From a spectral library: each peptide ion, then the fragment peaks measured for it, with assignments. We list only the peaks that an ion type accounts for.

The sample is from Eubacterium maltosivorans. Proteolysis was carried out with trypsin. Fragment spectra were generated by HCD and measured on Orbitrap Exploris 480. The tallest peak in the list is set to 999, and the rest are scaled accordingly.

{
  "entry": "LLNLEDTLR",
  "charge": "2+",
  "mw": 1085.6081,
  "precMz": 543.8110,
  "mz": [175.118,199.181,200.140,227.176,228.133,504.275,633.320,746.401,843.426,860.446,973.522],
  "ab": [88,569,126,228,106,187,410,302,224,999,131],
  "assignment": ["y1","a2","int LN-28","b2","int LN","y4","y5","y6","y7-17","y7","y8"]
}
Reliability: 99%

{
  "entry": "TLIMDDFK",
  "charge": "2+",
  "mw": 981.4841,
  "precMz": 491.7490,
  "mz": [129.102,147.112,187.144,215.138,294.181,409.210,524.236,655.266,768.357],
  "ab": [126,73,999,301,169,97,116,341,563],
  "assignment": ["y1-18","y1","a2","b2","y2","y3","y4","y5","y6"]
}
Reliability: 99%

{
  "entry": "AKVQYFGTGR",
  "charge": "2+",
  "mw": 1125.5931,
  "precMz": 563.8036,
  "mz": [200.138,528.284,537.274,700.338,828.403,927.467],
  "ab": [405,169,196,522,807,999],
  "assignment": ["b2","y9^2","y5","y6","y7","y8"]
}
Reliability: 99%

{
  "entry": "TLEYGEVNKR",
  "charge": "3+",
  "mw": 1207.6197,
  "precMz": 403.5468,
  "mz": [136.076,175.119,187.144,215.140,351.697,417.255,433.231,488.743,516.326,702.388,865.454],
  "ab": [205,196,999,169,270,204,282,593,206,532,176],
  "assignment": ["imm(Y)","y1","a2","b2","y6^2","y3","y7^2","y8-18^2","y4","y6","y7"]
}
Reliability: 99%